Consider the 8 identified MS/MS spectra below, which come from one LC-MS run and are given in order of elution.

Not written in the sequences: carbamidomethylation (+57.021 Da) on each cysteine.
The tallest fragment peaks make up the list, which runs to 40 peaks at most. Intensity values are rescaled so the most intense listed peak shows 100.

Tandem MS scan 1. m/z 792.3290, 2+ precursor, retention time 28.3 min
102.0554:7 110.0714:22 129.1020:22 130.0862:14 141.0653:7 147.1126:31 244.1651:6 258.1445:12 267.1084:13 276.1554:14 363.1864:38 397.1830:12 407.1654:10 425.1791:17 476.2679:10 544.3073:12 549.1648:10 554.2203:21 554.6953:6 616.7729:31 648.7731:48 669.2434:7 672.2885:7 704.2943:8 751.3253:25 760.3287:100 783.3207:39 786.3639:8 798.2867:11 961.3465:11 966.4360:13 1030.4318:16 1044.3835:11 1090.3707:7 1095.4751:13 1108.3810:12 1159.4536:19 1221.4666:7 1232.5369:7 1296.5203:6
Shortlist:
* GTEHEDEYM(+15.99)ISEK | 99%
Theoretical neutral mass: 1582.6457 Da | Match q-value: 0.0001 | Protein match: Trafficking protein particle complex subunit (AXG93_4225s1190, A0A176WU32) | Precursor neutral mass: 1582.643 Da
Annotation:
760.3287,prec-64(2+)
648.7731,y10(2+)
783.3207,prec-18(2+)
363.1864,y3
616.7729,y10-64(2+)
147.1126,y1
129.1020,y1-18
110.0714,imm(H)
554.2203,b5
425.1791,b4
1030.4318,y8
276.1554,y2
130.0862,y1-17
267.1084,int EH
966.4360,y8-64
1095.4751,y9-64
258.1445,y2-18
397.1830,a4
1108.3810,b9
961.3465,b8
798.2867,b7
1044.3835,b9-64
407.1654,b4-18
476.2679,y4
704.2943,y11-18(2+)
786.3639,y6
1221.4666,b10
669.2434,b6
141.0653,b2-18
102.0554,imm(E)
1232.5369,y10-64
1090.3707,b9-18
1296.5203,y10
554.6953,b9(2+)

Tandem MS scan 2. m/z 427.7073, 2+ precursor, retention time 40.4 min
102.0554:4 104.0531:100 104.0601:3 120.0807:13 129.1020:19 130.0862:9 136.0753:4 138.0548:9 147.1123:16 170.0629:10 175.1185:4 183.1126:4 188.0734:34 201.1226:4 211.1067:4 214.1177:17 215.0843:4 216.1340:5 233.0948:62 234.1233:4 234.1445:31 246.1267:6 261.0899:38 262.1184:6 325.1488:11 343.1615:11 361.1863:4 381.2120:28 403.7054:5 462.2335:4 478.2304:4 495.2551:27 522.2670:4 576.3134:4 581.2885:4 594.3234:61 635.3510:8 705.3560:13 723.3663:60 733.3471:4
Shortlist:
* MEVNFSK | 99%
Theoretical neutral mass: 853.4004 Da | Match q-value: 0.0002 | Precursor neutral mass: 853.400 Da
Annotation:
104.0531,imm(M)
233.0948,a2
594.3234,y5
723.3663,y6
261.0899,b2
234.1445,y2
381.2120,y3
495.2551,y4
129.1020,y1-18
214.1177,int VN
147.1123,y1
705.3560,y6-18
120.0807,imm(F)
325.1488,int EVN-18
343.1615,int EVN
130.0862,y1-17
262.1184,int NF
216.1340,y2-18
234.1233,int NF-28
102.0554,imm(E)
478.2304,y4-17
576.3134,y5-18
361.1863,int VNF

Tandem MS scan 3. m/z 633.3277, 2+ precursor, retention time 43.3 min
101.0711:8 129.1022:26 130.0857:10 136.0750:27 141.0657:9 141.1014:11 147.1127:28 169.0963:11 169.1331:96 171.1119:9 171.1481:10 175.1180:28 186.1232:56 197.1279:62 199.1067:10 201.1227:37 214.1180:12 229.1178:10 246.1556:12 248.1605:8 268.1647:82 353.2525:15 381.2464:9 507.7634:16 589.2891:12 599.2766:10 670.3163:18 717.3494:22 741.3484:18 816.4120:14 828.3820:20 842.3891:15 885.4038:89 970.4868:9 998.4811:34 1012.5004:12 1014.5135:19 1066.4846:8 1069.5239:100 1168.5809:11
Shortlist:
* PVALGSAASSSYR | 99%
Theoretical neutral mass: 1264.6412 Da | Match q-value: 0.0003 | Precursor neutral mass: 1264.641 Da
Annotation:
1069.5239,y11
169.1331,a2
885.4038,y9
268.1647,b3
197.1279,b2
998.4811,y10
175.1180,y1
136.0750,imm(Y)
828.3820,y8
741.3484,y7
670.3163,y6
353.2525,a4
1168.5809,y12
599.2766,y5
171.1119,int VA
381.2464,b4

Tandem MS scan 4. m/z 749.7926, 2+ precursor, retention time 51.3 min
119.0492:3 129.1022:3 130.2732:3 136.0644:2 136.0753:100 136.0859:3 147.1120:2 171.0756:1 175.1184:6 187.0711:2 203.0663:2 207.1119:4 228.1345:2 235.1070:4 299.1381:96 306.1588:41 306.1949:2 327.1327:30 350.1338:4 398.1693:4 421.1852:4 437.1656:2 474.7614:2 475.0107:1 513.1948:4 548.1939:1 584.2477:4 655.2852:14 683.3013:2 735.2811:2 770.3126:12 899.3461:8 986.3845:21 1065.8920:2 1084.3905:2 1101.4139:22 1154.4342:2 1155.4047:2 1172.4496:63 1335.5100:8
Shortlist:
* YYADSEDAYDMR | 99%
Theoretical neutral mass: 1497.5718 Da | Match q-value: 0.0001 | Precursor neutral mass: 1497.571 Da
Annotation:
136.0753,imm(Y)
299.1381,a2
1172.4496,y10
306.1588,y2
327.1327,b2
1101.4139,y9
986.3845,y8
655.2852,y5
770.3126,y6
899.3461,y7
1335.5100,y11
175.1184,y1
350.1338,int YAD
207.1119,int YA-28
421.1852,y3
584.2477,y4
235.1070,int YA
513.1948,b4
398.1693,b3
1084.3905,y9-17
1154.4342,y10-18
187.0711,int AD
203.0663,int DS
437.1656,int YADS

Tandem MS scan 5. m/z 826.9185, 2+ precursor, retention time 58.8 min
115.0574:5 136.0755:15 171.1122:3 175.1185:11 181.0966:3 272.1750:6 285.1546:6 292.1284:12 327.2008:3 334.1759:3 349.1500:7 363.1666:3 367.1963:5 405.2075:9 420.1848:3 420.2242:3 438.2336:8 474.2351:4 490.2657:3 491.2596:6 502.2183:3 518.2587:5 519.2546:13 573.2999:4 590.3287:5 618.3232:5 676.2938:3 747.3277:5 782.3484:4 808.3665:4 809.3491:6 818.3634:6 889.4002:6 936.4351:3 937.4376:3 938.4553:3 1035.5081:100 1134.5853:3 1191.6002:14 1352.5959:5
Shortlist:
* VAYQGVPGAYSEAAAAK | 90%
Theoretical neutral mass: 1651.8206 Da | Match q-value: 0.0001 | Precursor neutral mass: 1651.822 Da
Annotation:
1035.5081,y11
136.0755,imm(Y)
1191.6002,y13
519.2546,b5
292.1284,int YQ
349.1500,int YQG
285.1546,int QGV
491.2596,a5
518.2587,y11(2+)
590.3287,a6
618.3232,b6
938.4553,y10
334.1759,b3
363.1666,int AYQ
420.1848,int AYQG
171.1122,b2
1134.5853,y12

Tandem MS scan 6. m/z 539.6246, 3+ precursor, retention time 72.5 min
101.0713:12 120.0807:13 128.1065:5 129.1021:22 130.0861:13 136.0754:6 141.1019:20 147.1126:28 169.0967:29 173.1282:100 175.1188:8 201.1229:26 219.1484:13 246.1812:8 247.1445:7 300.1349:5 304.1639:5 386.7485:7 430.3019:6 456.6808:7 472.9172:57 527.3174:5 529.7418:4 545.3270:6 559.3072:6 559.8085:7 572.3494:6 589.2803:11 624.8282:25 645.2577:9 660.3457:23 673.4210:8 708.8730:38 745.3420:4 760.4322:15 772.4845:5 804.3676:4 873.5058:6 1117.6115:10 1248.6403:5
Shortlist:
* TVPAMSEEVKDALVK | 99%
Theoretical neutral mass: 1615.8491 Da | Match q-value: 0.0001 | Protein match: S1 motif domain-containing protein (AXG93_3384s1210, A0A176WEU9) | Precursor neutral mass: 1615.852 Da
Annotation:
173.1282,a2
472.9172,y13(3+)
708.8730,y13(2+)
169.0967,int PA
147.1126,y1
201.1229,b2
624.8282,y11(2+)
660.3457,y12(2+)
129.1021,y1-18
141.1019,int PA-28
130.0861,y1-17
1117.6115,y10
645.2577,int PAMSEE
673.4210,y6
246.1812,y2
559.8085,y10(2+) M+1
386.7485,y7(2+)
559.3072,y10(2+)
430.3019,y4
545.3270,y5
527.3174,y5-18
1248.6403,y11
772.4845,y7
300.1349,int PAM

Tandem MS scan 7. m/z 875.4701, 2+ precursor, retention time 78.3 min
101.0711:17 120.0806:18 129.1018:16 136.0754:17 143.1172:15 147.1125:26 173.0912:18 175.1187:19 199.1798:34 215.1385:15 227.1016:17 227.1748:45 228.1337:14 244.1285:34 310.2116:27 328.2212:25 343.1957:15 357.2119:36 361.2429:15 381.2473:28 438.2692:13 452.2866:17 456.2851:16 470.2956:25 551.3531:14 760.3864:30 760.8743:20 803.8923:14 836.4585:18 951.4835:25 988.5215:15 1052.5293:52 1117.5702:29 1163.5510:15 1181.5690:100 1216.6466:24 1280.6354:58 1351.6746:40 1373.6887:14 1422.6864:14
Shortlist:
* LLTAAVETDSQM(+15.99)LTLK | 99%
Theoretical neutral mass: 1748.9230 Da | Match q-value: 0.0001 | Precursor neutral mass: 1748.926 Da
Annotation:
1181.5690,y10
1280.6354,y11
1052.5293,y9
227.1748,b2
1351.6746,y12
357.2119,int LTAA
199.1798,a2
244.1285,int TAA
1117.5702,y10-64
381.2473,b4-18
310.2116,b3-18
147.1125,y1
470.2956,b5
951.4835,y8
328.2212,b3
1216.6466,y11-64
836.4585,y7
173.0912,int TA
101.0711,imm(Q)
452.2866,b5-18
129.1018,y1-18
361.2429,y3
215.1385,int LT
1163.5510,y10-18
988.5215,y9-64
343.1957,int TAAV
551.3531,b6-18

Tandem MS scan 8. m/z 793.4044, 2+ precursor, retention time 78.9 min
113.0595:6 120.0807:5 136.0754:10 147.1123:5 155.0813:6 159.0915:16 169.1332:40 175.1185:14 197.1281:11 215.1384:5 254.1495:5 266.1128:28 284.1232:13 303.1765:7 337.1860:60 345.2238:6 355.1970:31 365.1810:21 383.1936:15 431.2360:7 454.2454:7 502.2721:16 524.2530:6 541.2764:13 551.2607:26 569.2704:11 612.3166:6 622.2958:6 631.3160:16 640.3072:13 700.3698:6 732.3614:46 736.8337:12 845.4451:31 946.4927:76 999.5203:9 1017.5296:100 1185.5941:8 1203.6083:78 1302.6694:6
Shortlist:
* EGPVWATLTEAQQR | 99%
Theoretical neutral mass: 1584.7896 Da | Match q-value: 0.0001 | Protein match: oligopeptidase A (AXG93_4079s1310, A0A176VT97) | Precursor neutral mass: 1584.794 Da
Annotation:
1017.5296,y9
1203.6083,y10
946.4927,y8
732.3614,y6
169.1332,int PV-28
355.1970,a4
845.4451,y7
266.1128,b3-18
551.2607,b5-18
365.1810,b4-18
502.2721,y4
631.3160,y5
159.0915,imm(W)
383.1936,b4
175.1185,y1
640.3072,b6
284.1232,b3
541.2764,a5
569.2704,b5
197.1281,int PV
999.5203,y9-18
1185.5941,y10-18
431.2360,y3
303.1765,y2
454.2454,int PVWA
1302.6694,y11
700.3698,y12(2+)
612.3166,a6
155.0813,int GP
622.2958,b6-18
254.1495,int GPV
215.1384,int TL

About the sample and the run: Origin (species): Marchantia polymorpha. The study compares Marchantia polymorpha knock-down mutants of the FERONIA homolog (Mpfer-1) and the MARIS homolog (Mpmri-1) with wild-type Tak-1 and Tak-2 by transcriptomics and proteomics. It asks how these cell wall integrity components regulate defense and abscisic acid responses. The digest was prepared with trypsin. Instrument = Q Exactive Plus; fragmentation = HCD.